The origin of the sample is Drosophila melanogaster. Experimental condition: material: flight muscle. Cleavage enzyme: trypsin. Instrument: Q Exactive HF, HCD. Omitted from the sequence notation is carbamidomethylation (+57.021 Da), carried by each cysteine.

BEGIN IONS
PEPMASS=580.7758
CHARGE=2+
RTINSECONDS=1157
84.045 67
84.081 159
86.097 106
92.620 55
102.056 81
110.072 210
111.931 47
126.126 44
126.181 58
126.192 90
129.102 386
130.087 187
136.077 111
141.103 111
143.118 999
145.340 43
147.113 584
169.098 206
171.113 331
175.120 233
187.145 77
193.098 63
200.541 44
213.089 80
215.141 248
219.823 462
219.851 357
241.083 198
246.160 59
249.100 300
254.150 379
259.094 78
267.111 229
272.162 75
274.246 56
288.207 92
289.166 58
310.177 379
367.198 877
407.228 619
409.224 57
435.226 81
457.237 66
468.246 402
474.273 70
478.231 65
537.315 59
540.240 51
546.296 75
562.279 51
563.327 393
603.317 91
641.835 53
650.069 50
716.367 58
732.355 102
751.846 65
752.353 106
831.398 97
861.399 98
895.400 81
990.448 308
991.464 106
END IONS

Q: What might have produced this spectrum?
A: AVEEEEQQAK, probability 0.99

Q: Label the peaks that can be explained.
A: 143.118 a2 | 147.113 y1 | 129.102 y1-H2O | 171.113 b2 | 990.448 y8 | 130.087 y1-NH3 | 84.081 Imm-K-NH3 | 732.355 y6 | 861.399 y7 | 603.317 y5 | 102.056 Imm-E | 272.162 a3 | 474.273 y4 | 84.045 Imm-E-H2O | 457.237 y4-NH3 | 540.240 b5-H2O

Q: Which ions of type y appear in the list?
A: y1, y4, y5, y6, y7 and y8.

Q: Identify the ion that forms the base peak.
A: The identity of the m/z 143.118 peak is a2: the first 2 residues (AV), charge 1+, minus CO.

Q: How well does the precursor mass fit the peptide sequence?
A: Calculated m/z: 580.7751; error: +1.2 ppm.